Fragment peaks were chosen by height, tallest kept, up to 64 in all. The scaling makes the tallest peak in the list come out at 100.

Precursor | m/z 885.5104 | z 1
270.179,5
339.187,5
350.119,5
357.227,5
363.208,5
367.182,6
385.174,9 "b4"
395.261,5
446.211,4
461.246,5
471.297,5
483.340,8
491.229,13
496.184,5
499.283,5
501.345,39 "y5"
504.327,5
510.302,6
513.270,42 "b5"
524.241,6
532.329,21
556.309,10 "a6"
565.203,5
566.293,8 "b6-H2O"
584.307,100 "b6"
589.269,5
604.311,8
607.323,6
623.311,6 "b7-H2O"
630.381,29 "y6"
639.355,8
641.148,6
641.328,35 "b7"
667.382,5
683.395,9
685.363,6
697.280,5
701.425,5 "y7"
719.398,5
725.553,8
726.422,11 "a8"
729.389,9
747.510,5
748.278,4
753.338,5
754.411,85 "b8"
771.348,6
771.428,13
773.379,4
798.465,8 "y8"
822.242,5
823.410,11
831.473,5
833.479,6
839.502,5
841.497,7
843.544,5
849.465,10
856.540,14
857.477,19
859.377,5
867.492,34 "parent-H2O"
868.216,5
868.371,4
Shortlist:
  SPAEKAGLL (confidence 99%)
Monoisotopic mass: 884.4967 Da | Error: +7.2 ppm | Intensity explained: 55% | Bond coverage: 8 of 8 | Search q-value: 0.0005 | Protein match: Na(+)/H(+) exchange regulatory cofactor NHE-RF1 (NHERF1, O14745) | Location: 46-54 | Taxon: Homo sapiens | Precursor neutral mass: 884.503 Da | Residues whose order the peaks leave open: none

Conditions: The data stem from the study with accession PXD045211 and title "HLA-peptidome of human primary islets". Species of origin: Homo sapiens. The sample: material: pancreatic islets; clinical group: non-diabetic donor; treatment: none (untreated); extract: HLA class I-bound peptides (W6/32 immunoprecipitation). No enzymatic digestion preceded the measurement of these peptides. The instrument was timsTOF SCP.